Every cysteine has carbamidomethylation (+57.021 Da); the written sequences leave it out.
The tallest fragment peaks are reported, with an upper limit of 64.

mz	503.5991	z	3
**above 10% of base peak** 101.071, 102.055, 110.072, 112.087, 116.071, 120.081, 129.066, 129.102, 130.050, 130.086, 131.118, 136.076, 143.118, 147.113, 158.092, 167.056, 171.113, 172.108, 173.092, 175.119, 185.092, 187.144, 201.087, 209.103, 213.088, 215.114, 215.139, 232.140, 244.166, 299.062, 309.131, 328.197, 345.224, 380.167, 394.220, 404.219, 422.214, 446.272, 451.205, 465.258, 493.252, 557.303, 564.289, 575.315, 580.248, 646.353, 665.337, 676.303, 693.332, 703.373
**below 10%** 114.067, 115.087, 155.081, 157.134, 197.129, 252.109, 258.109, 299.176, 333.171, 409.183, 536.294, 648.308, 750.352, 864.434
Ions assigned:
175.119	y1+ +R
232.140	y2+ +G
345.224	y3+ +I
446.272	y4+ +T
575.315	y5+ +E
646.353	y6+ +A
703.373	y7+ +G
171.113	b2+ +IG
422.214	b4+ +NH
493.252	b5+ +A
564.289	b6+ +A
693.332	b7+ +E
158.092	y1-NH3+
215.114	y2-NH3+
328.197	y3-NH3+
557.303	y5-H2O+
676.303	b7-NH3+
143.118	a2+
394.220	a4+
465.258	a5+
536.294	a6+
665.337	a7+
101.071	int. GA-CO
129.066	int. GA
173.092	int. AE-CO
187.144	int. TI-CO
197.129	int. TI-H2O
201.087	int. AE
209.103	int. HA
215.139	int. TI
252.109	int. NH
258.109	int. GAE
309.131	int. GNH
380.167	int. GNHA
409.183	int. HAAE
102.055	immonium E
110.072	immonium H
112.087	immonium R-NH3
Peptide call: IGNHAAEIGAETIGR
How sure: 99%
Formula: C63H105N21O22
Calculated mass: 1507.7743 Da
Precursor mass error: +0.8 ppm
Explained intensity: 73%
Cleavages seen: 12 of 14
Protein match: Alpha globin (Hba-a3, A0A9K3Y8D0)
Location: 18-32
Species: Rattus norvegicus
Order not shown by the fragments: I1-G2, N3-H4

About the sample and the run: Sample: Rattus norvegicus. The study defines the protein composition of scent marks deposited by female rats and compares it with voided urine and clitoral gland extracts to identify the tissue origin of scent proteins. Samples come from Brown Norway and Wistar Han laboratory females and from wild-caught females, and were analysed by label-free quantitative proteomics. Recorded for this sample: method: nanoLC-MS/MS, data-dependent acquisition, label-free. The protein sample was treated with trypsin for digestion.